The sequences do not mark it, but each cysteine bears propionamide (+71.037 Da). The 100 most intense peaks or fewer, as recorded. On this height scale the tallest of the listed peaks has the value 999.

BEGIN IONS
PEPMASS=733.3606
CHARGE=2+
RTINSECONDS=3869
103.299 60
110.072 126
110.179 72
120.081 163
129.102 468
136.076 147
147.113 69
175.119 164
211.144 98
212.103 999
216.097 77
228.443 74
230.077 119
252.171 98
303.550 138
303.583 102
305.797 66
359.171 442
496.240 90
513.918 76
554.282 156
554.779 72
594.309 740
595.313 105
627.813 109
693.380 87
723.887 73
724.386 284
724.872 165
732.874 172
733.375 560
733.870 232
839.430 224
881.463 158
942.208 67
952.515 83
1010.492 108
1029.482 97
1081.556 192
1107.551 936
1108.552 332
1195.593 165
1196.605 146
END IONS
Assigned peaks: 175.119 (y1), 594.309 (y6), 693.380 (y7), 881.463 (y9), 1010.492 (y10), 1107.551 (y11), 554.282 (y11 2+), 627.813 (y12 2+), 212.103 (b2), 359.171 (b3), 110.072 (Imm-H), 120.081 (Imm-F), 554.779 (y11 2+ isotope), 595.313 (y6 isotope), 1108.552 (y11 isotope)
Hits:
1. PNFPESTVPGHAGR (0.99)
Modifications: none | Formula: C64H96N20O20 | Calculated mass: 1464.7110 Da | Intensity explained: 53% | Cleavage: one end was not made by the enzyme | Residues the ladder does not order: P1-N2, S6-T7, P9-G13

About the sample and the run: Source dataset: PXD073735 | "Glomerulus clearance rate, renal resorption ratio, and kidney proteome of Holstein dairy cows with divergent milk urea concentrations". Biological source: Bos taurus. The enzyme used for digestion was trypsin. The experiment used Q Exactive HF as its mass spectrometer.